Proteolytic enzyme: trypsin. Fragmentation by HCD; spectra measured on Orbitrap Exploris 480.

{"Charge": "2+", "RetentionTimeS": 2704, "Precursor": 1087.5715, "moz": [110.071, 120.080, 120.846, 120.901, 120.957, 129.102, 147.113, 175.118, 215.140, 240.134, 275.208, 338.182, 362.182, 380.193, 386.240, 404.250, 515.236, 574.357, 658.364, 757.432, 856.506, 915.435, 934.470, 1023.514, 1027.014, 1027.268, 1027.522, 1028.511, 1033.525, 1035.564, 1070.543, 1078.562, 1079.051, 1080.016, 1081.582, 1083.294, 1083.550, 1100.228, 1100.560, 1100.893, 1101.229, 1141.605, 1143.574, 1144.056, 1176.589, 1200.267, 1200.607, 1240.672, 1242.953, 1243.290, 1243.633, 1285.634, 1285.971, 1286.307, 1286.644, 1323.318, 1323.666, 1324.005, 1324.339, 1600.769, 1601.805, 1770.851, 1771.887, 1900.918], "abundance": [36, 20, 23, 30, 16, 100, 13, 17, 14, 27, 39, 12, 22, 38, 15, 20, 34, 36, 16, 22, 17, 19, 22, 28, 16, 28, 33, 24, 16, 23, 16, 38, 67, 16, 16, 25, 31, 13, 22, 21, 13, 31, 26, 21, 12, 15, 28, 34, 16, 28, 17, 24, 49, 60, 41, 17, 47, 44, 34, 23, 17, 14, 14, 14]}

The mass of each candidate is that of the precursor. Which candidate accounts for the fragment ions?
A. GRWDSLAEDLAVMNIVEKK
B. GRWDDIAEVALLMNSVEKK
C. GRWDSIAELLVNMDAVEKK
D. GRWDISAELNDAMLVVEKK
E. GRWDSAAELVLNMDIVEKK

GRWDSIAELLVNMDAVEKK, choice C.

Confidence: confident, 99%
Annotated peaks: 129.102 is y1-H2O, 147.113 is y1, 275.208 is y2, 386.240 is y3-H2O, 404.250 is y3, 515.236 is b4, 574.357 is y5, 915.435 is b8, 934.470 is y8, 1028.511 is b9, 1033.525 is y9, 1078.562 is p-H2O^2, 1079.051 is p-NH3^2, 1141.605 is b10, 1240.672 is b11, 1600.769 is b14, 1770.851 is b16